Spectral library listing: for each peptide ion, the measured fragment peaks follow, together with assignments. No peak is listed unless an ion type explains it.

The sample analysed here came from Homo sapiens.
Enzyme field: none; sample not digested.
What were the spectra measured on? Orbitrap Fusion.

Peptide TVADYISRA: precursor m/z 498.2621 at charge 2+
86.0962;7 immonium L/I,90.0550;2 y1,136.0759;8 immonium Y,173.1287;52 a2,
201.1239;24 b2,229.1300;1 y2-NH3,272.1609;4 b3,316.1611;1 y3-NH3,
333.1888;4 y3,350.1351;3 internal ADY,387.1881;1 b4,446.2727;6 y4,
550.2527;2 b5,609.3361;21 y5,706.3574;2 y6-H2O,724.3626;23 y6,
795.4008;100 y7,894.4646;1 y8,995.5194;54 precursor
How sure: 99%

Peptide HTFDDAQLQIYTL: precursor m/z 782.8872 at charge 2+
101.0704;4 immonium Q,110.0710;13 immonium H,120.0808;12 immonium F,136.0754;15 immonium Y,
233.1492;19 y2,239.1142;8 b2,265.1180;7 internal YT,396.2125;12 y3,
464.7091;11 b8++,509.2982;9 y4,585.2829;20 b10++,815.3296;46 b7,
928.4169;30 b8,1056.4753;67 b9,1169.5596;76 b10,1332.6252;100 b11,
1433.6677;79 b12
How sure: 99%

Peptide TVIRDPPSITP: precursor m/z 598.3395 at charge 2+
86.0946;5 immonium L/I,116.0706;21 y1,173.1284;4 a2,183.1136;1 b2-H2O,
187.1443;2 internal IT-CO,201.1238;2 b2,215.1393;1 internal IT,217.1183;13 y2,
424.7348;2 b8-H2O++,470.3086;2 b4,481.2770;2 b9-H2O++,490.2808;2 b9++,
585.3373;12 b5,589.3334;4 precursor-H2O++,611.3400;1 y6,682.3906;3 b6,
838.4774;4 a8,848.4647;9 b8-H2O,866.4733;14 b8,951.5638;14 a9,
979.5588;33 b9,995.5515;2 y9,1052.6093;6 a10,1062.5889;9 b10-H2O,
1080.6067;100 b10
How sure: 99%